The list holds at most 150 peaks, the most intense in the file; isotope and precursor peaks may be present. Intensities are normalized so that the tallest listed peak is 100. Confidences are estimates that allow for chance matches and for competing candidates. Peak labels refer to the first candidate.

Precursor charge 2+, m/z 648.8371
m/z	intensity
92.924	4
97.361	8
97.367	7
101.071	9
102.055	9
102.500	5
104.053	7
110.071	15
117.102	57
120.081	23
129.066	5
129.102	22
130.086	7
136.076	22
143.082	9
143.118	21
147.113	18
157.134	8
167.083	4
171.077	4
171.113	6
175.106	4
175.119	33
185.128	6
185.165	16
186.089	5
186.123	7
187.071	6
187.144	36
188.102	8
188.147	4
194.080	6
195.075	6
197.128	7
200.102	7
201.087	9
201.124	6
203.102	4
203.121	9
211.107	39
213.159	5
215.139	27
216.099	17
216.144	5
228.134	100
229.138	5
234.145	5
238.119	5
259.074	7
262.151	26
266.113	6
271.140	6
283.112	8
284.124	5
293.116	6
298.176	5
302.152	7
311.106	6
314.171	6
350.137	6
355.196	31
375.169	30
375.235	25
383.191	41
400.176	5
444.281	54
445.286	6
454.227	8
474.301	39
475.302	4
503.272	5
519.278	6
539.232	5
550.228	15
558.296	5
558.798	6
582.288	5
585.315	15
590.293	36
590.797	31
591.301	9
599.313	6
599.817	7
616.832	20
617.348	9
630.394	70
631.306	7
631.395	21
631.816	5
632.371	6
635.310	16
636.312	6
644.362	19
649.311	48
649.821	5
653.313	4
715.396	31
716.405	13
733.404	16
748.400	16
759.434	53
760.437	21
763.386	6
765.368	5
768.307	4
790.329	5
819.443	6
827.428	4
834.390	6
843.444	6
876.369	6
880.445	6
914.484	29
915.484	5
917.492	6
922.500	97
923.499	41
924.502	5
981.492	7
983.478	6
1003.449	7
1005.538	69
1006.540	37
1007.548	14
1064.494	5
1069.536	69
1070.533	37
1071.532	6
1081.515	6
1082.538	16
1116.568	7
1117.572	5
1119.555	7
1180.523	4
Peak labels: 175.119 y(1)+ +R, 262.151 y(2)+ +S, 375.235 y(3)+ +I, 474.301 y(4)+ +V, 630.394 y(6)+ +GV, 759.434 y(7)+ +E, 922.500 y(8)+ +Y, 1069.536 y(9)+ +M[+15.9949], 228.134 b(2)+ +VQ, 375.169 b(3)+ +M[+15.9949], 1005.538 y(9)-CH4SO+, 590.293 y(10)-H2O++, 211.107 b(2)-NH3+, 616.832 parent-CH4SO++, 350.137 YEG internal, 101.071 immonium Q, 102.055 immonium E, 104.053 immonium M, 136.076 immonium Y, 229.138 b(2)+ M+1, 475.302 y(4)+ M+1, 590.797 y(10)-H2O++ M+1, 591.301 y(10)-H2O++ M+2, 631.395 y(6)+ M+1, 760.437 y(7)+ M+1, 923.499 y(8)+ M+1, 924.502 y(8)+ M+2, 1006.540 y(9)-CH4SO+ M+1, 1007.548 y(9)-CH4SO+ M+2, 1070.533 y(9)+ M+1, 1071.532 y(9)+ M+2
Best hit: VQM[+15.9949]YEGVVISR
Estimated probability: 99%
PTMs: oxidation on M3
Theoretical neutral mass: 1295.6544 Da
Matched intensity: 48%
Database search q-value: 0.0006
Source protein: Large ribosomal subunit protein bL19 (rplS, A1B8V6)
Protein positions: 42-52
Protein's organism: Paracoccus denitrificans
Precursor neutral mass: 1295.660 Da
Stretches of unproven order: V1-Q2, G6-V7

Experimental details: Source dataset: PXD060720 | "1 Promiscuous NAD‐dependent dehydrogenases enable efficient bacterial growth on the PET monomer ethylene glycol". Source organism: Paracoccus denitrificans SD1. Cleavage enzyme: trypsin. MS/MS on Orbitrap Exploris 480, fragmentation by HCD.